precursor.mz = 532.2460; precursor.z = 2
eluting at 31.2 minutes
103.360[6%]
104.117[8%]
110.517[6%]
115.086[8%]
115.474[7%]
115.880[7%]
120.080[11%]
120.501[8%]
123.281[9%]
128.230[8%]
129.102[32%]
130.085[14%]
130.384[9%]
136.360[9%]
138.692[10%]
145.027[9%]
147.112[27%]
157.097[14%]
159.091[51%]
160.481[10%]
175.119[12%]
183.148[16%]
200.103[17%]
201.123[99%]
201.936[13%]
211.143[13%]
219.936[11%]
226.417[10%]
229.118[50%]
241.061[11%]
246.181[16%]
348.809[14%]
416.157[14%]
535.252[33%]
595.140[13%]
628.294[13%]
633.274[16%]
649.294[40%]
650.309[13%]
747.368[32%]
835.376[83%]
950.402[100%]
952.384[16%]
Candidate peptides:
- IDWNC[Carbamidomethyl]EVK [high, 99%]
Molecular formula: C46H70N12O15S | Calculated mass: 1062.4804 Da | Precursor mass error: -2.8 ppm | Intensity explained: 61% | Bond coverage: 6 of 7 | Taxon: Flavobacterium johnsoniae | Precursor neutral mass: 1062.477 Da | Order not shown by the fragments: C5-E6
What each peak is: y1 147.112; y2 246.181; y4 535.252; y5 649.294; y6 835.376; y7 950.402; b2 229.118; y1-H2O 129.102; y1-NH3 130.085; a2 201.123; internal-DWN 416.157; imm W 159.091

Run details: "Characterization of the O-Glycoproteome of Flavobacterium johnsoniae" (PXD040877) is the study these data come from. Taxon: Flavobacterium johnsoniae UW101. enzyme=trypsin. MS/MS acquired on Orbitrap Fusion Lumos.